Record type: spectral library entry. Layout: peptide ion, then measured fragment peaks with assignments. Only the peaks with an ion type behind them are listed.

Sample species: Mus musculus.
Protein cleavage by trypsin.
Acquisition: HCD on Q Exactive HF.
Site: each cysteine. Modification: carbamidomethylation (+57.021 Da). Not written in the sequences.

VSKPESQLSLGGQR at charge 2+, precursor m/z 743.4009
1171.607: 1.000 (y11)
945.510: 0.278 (y9)
175.119: 0.191 (y1)
617.333: 0.072 (y6)
1074.556: 0.068 (y10)
650.354: 0.067 (y12++)
730.419: 0.066 (y7)
513.282: 0.065 (y5-NH3)
258.145: 0.064 (internal SLG)
129.113: 0.049 (imm R)
Conf.: confident

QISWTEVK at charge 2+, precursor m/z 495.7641
147.112: 1.000 (y1)
214.154: 0.929 (a2)
246.180: 0.905 (y2)
749.380: 0.888 (y6)
129.102: 0.847 (y1-H2O)
476.271: 0.808 (y4)
159.091: 0.662 (imm W)
130.086: 0.658 (y1-NH3)
357.212: 0.318 (y3-H2O)
224.139: 0.310 (b2-H2O)
727.336: 0.270 (b6-H2O)
662.349: 0.249 (y5)
375.222: 0.222 (y3)
311.170: 0.182 (b3-H2O)
504.209: 0.161 (internal SWTE)
312.155: 0.154 (b3-NH3)
Conf.: confident

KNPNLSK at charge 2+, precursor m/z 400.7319
129.102: 1.000 (y1-H2O)
147.112: 0.266 (y1)
558.322: 0.263 (y5)
130.086: 0.203 (y1-NH3)
226.118: 0.141 (b2-NH3)
325.185: 0.067 (internal PNL)
234.144: 0.062 (y2)
461.271: 0.059 (y4)
672.365: 0.056 (y6)
347.228: 0.053 (y3)
Conf.: confident